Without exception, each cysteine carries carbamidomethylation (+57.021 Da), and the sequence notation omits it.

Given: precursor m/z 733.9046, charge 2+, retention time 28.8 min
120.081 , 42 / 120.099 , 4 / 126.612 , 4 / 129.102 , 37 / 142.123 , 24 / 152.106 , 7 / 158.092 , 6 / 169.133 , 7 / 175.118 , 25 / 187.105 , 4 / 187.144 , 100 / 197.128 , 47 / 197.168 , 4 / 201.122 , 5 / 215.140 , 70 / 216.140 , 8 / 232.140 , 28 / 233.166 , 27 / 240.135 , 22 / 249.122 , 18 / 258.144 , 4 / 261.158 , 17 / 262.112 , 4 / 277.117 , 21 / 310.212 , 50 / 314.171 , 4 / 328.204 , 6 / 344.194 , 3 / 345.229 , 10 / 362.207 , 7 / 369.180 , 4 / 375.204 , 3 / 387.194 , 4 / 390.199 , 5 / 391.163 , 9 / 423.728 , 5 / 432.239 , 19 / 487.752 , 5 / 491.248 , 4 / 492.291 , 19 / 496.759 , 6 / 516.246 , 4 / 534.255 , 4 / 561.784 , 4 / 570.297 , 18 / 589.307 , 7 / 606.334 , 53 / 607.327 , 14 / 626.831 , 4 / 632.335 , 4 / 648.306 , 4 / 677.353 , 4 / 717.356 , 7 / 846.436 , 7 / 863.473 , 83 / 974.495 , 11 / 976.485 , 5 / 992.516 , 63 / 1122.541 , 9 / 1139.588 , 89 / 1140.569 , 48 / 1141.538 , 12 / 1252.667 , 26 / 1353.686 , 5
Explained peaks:
- 175.118: y1
- 232.140: y2
- 345.229: y3
- 492.291: y4
- 606.334: y5
- 863.473: y7
- 432.239: y7++
- 992.516: y8
- 496.759: y8++
- 1139.588: y9
- 570.297: y9++
- 1252.667: y10
- 626.831: y10++
- 677.353: y11++
- 215.140: b2
- 158.092: y1-NH3
- 589.307: y5-NH3
- 717.356: y6-H2O
- 846.436: y7-NH3
- 423.728: y7-NH3++
- 974.495: y8-H2O
- 487.752: y8-H2O++
- 1122.541: y9-NH3
- 561.784: y9-NH3++
- 197.128: b2-H2O
- 310.212: b3-H2O
- 187.144: a2
- 233.166: internal IF-CO
- 240.135: internal EK-H2O
- 249.122: internal FE-CO
- 258.144: internal EK
- 261.158: internal IF
- 277.117: internal FE
- 344.194: internal TIF-H2O
- 362.207: internal TIF
- 375.204: internal NFI
- 390.199: internal IFE
- 391.163: internal ENF
- 491.248: internal TIFE
- 534.255: internal FEKE
- 120.081: imm(F)
Peptide call: ITIFEKENFIGR
ID confidence: 99%
Modifications: none | Formula: C68H107N17O19 | Monoisotopic mass: 1465.7929 Da | Precursor error: +1.2 ppm | Share of listed intensity explained: 81% | Bond coverage: 10 of 11 | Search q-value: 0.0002 | Measured neutral mass: 1465.795 Da | Residues the ladder does not order: K6-E7

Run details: In terms of species, the sample is from Mus musculus. For digestion, trypsin was used. Instrument: LTQ Orbitrap Velos (fragmentation by HCD).